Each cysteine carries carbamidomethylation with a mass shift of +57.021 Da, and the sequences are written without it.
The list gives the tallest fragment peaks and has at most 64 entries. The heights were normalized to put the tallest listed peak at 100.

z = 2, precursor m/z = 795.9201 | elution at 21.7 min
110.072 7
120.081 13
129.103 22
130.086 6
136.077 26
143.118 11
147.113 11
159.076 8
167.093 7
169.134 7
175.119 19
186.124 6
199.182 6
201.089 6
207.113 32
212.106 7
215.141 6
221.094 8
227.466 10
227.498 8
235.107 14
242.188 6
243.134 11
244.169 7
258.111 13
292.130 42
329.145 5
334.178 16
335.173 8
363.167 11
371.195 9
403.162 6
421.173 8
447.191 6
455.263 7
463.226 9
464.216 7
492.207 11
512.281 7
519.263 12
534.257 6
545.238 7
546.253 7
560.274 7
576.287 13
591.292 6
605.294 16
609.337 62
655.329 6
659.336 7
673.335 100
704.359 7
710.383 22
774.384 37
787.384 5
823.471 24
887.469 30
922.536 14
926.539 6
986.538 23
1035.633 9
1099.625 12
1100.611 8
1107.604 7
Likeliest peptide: AYGAELVLTPGPAGM[Oxidation]K
Match confidence: 90%
Modified residues: oxidation on M15; Monoisotopic mass: 1589.8123 Da; Bonds covered: 11 of 15; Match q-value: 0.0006; Residues the ladder does not order: A1-Y2, P12-M15
Annotation:
129.103  y1-H2O
130.086  y1-NH3
136.077  imm Y
147.113  y1
201.089  int(AE)
207.113  a2
215.141  int(LT)
221.094  int(YG)
235.107  b2
243.134  int(EL)
258.111  int(GAE)
292.130  b3
335.173  a4
363.167  b4
371.195  int(GAEL)
421.173  int(YGAE)
455.263  y5-CH4SO
464.216  a5
492.207  b5
512.281  y6-CH4SO
519.263  y5
576.287  y6
605.294  b6
609.337  y7-CH4SO
673.335  y7
704.359  b7
710.383  y8-CH4SO
774.384  y8
823.471  y9-CH4SO
887.469  y9
922.536  y10-CH4SO
986.538  y10
1099.625  y11

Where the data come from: Cleaved with trypsin. Fragment spectra were generated by HCD and measured on Q Exactive HF.